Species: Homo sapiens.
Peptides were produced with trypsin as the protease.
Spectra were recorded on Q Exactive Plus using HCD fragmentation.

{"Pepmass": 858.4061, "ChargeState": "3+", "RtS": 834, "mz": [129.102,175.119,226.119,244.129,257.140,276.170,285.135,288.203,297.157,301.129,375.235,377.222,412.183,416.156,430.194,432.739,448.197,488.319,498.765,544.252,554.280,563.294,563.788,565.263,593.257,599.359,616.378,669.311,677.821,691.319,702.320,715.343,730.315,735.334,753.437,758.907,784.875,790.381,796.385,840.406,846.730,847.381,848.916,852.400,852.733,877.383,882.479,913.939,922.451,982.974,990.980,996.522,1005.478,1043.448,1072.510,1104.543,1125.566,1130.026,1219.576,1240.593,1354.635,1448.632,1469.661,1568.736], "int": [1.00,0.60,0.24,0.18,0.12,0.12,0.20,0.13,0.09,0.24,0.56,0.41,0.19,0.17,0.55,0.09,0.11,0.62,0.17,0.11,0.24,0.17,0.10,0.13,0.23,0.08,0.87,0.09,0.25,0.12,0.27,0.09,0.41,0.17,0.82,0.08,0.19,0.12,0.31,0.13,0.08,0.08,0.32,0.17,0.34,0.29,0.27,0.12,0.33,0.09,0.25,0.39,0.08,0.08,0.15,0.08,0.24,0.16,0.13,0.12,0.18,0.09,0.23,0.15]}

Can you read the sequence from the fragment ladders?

From precursor m/z 858.4061 and charge 3+, the neutral mass comes to 2572.196 Da.

y series read C-terminus first; origin at water plus a proton (19.018):
y1 175.119: +156.101 = R
y2 288.203: +113.084 = L/I
y3 375.235: +87.032 = S
y4 488.319: +113.084 = L/I
y5 616.378: +128.059 = Q
y6 753.437: +137.059 = H
y7 882.479: +129.042 = E
y8 996.522: +114.043 = N
y9 1125.566: +129.044 = E
y10 1240.593: +115.027 = D
y11 1354.635: +114.042 = N
y12 1469.661: +115.026 = D
y13 1568.736: +99.075 = V
Beyond the last y ion, up to the whole peptide (MH+): 1004.47 = a gap, not read here

b ions in order from the N-terminus, measured from a proton (1.007):
b? 430.194: +429.187 = a gap, not read here
b? 593.257: +163.063 = Y
b? 730.315: +137.058 = H
b? 877.383: +147.068 = F
b? 1005.478: +128.095 = K
b? 1104.543: +99.065 = V
b? 1219.576: +115.033 = D

Putting the steps together: {429.187}YHFKVDNDENEHQLSLR. This is not a full sequence. Mass does not tell L from I, so L stands for either.

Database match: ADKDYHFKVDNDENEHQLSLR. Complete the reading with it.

Gap 429.187 -> ADKD (429.186)
Peptide mass: 2572.194 Da (calculated).

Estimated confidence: confident
Peak annotations:
175.119: y(1)+
244.129: internal-DK
257.140: internal-HF-CO
276.170: internal-FK
285.135: internal-HF
288.203: y(2)+
297.157: b(3)-H2O+
301.129: internal-YH
375.235: y(3)+
377.222: y(6)++
412.183: b(4)-H2O+
416.156: internal-DYH
430.194: b(4)+
432.739: y(7)-H2O++
448.197: internal-YHF
488.319: y(4)+
498.765: y(8)++
544.252: internal-KDYH
554.280: y(9)-H2O++
565.263: a(5)+
593.257: b(5)+
616.378: y(5)+
669.311: y(11)-NH3++
677.821: y(11)++
702.320: a(6)+
730.315: b(6)+
735.334: y(12)++
753.437: y(6)+
784.875: y(13)++
796.385: y(19)+++
840.406: y(14)-NH3++
848.916: y(14)++
852.400: prec-H2O+++
852.733: prec-NH3+++
877.383: b(7)+
882.479: y(7)+
913.939: y(15)-NH3++
922.451: y(15)++
990.980: y(16)++
996.522: y(8)+
1005.478: b(8)+
1043.448: b(17)++
1072.510: y(17)++
1104.543: b(9)+
1125.566: y(9)+
1130.026: y(18)++
1219.576: b(10)+
1240.593: y(10)+
1354.635: y(11)+
1469.661: y(12)+
1568.736: y(13)+